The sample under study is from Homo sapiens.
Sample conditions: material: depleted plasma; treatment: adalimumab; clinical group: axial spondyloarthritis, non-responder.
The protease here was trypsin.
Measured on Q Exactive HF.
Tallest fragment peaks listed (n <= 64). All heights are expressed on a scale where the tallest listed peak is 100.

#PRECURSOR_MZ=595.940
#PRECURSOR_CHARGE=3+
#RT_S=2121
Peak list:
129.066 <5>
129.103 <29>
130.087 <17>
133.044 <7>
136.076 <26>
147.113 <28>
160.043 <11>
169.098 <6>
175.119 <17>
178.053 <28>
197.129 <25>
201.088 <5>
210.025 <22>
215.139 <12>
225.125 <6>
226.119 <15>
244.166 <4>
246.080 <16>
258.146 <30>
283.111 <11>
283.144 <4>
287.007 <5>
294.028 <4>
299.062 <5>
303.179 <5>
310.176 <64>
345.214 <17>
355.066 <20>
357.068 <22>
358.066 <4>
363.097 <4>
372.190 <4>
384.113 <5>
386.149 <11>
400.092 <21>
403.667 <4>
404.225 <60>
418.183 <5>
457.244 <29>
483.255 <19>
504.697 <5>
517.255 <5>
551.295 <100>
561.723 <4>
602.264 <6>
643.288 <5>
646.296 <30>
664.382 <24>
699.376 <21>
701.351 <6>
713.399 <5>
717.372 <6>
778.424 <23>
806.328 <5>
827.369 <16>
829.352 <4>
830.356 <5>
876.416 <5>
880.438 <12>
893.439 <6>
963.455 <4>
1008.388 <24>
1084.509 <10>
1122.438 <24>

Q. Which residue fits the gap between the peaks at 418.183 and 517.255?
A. The interval measures 99.072 and matches valine (V), residue mass 99.068.

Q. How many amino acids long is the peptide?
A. 14 residues in total.

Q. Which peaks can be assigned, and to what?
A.
175.119: y1 +R
303.179: y2 +Q
404.225: y3 +T
551.295: y4 +F
664.382: y5 +L
778.424: y6 +N
893.439: y7 +D
418.183: b3 +TC(+57.02)R
517.255: b4 +V
646.296: b5 +E
806.328: b6 +C(+57.02)
403.667: b6++
1008.388: b8 +SD
504.697: b8++
1122.438: b9 +N
561.723: b9++
876.416: y7-NH3
963.455: y8-NH3
201.088: b3-NH3++
363.097: internal-C(+57.02)SD
133.044: imm(C(cam))

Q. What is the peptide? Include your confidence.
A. TC(+57.02)RVEC(+57.02)SDNLFTQR (prob. 99%)

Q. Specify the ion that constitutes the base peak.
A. It is y4 at m/z 551.295: the last 4 residues (FTQR), charge 1+.

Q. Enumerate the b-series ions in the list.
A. b3, b4, b5, b6, b8 and b9.

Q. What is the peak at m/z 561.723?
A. What appears at m/z 561.723 is b9++, namely the first 9 residues (TCRVECSDN), charge 2+.